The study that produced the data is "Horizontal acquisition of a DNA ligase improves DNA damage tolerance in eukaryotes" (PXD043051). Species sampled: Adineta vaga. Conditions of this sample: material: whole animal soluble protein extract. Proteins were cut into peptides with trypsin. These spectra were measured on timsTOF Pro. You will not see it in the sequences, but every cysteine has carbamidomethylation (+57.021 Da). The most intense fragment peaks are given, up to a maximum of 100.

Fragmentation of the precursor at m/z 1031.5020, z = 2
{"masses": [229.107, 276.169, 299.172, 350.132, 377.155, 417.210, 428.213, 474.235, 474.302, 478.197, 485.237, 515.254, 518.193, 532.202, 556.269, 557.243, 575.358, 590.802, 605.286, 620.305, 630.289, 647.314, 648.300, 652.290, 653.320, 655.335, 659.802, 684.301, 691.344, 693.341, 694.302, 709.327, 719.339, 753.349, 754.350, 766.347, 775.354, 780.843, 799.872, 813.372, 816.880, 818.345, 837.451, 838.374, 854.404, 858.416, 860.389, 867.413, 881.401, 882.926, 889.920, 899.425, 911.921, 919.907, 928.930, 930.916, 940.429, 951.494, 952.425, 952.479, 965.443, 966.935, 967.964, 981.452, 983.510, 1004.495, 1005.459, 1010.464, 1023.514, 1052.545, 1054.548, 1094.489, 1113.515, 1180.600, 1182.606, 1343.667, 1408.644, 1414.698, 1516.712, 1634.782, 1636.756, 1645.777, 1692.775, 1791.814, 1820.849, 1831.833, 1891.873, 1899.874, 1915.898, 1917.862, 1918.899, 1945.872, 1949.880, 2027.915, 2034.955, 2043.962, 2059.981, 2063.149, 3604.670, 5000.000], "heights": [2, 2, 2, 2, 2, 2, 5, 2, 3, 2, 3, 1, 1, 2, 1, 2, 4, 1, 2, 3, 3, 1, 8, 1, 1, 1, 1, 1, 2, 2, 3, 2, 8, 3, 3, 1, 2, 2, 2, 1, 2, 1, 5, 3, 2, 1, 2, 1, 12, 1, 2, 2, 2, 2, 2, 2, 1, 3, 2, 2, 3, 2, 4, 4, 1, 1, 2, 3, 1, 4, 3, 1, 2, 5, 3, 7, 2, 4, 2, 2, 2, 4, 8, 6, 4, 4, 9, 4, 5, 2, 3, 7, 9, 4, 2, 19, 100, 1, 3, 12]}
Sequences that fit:
* GLQEGYAYQTNDFTVVTR - 80%
* GIQEGYAYQTNDFTVVTR - 20%
Labelled peaks for the leading candidate: 276.17: y2 | 299.17: b3 | 428.21: b4 | 474.30: y4 | 478.20: int. QEGY | 485.24: b5 | 575.36: y5 | 590.80: y10^2 | 620.31: a6 | 630.29: b6-18 | 648.30: b6 | 691.34: a7 | 719.34: b7 | 837.45: y7 | 951.49: y8 | 1010.46: b9 | 1052.55: y9 | 1094.49: b10-17 | 1180.60: y10 | 1343.67: y11 | 1414.70: y12 | 1634.78: y14 | 1891.87: y16